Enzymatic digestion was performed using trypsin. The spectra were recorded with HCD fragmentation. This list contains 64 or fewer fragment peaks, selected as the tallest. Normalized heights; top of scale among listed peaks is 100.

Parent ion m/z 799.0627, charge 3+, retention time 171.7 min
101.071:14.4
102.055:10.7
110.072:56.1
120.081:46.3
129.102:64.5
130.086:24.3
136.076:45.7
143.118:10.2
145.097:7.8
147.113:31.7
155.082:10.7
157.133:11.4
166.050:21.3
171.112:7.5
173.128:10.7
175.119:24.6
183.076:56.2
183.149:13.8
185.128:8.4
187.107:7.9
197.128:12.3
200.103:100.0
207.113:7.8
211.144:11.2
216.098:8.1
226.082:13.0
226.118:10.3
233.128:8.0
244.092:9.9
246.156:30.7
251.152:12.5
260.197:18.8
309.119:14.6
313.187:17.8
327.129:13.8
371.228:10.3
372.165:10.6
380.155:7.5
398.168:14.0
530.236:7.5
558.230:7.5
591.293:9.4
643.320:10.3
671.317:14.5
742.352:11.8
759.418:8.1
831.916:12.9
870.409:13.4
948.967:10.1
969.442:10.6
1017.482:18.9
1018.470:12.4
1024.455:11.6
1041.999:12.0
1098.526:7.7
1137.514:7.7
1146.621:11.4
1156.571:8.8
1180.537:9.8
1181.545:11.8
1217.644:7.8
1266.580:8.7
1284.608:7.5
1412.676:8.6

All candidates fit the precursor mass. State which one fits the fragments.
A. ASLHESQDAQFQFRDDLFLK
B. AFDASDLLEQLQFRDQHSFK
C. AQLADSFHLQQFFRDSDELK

Answer: C
Matched b and y ions stand at 2 for A, 1 for B and 13 for C.

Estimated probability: 99%
Peak identities:
y1 +K 147.113
y2 +L 260.197
y5 +SDE 591.293
y9 1156.571
y10 +Q 1284.608
y11 +Q 1412.676
y13 2+ +HL 831.916
y15 2+ +SF 948.967
y17 2+ +AD 1041.999
y18 2+ +L 1098.526
b2 +AQ 200.103
b3 +L 313.187
b8 870.409
y1-H2O 129.102
y1-NH3 130.086
y3-H2O 371.228
b2-NH3 183.076
int. LA-CO 157.133
int. LA 185.128
int. HL 251.152
int. SFH 372.165
imm(Q) 101.071
imm(E) 102.055
imm(H) 110.072
imm(F) 120.081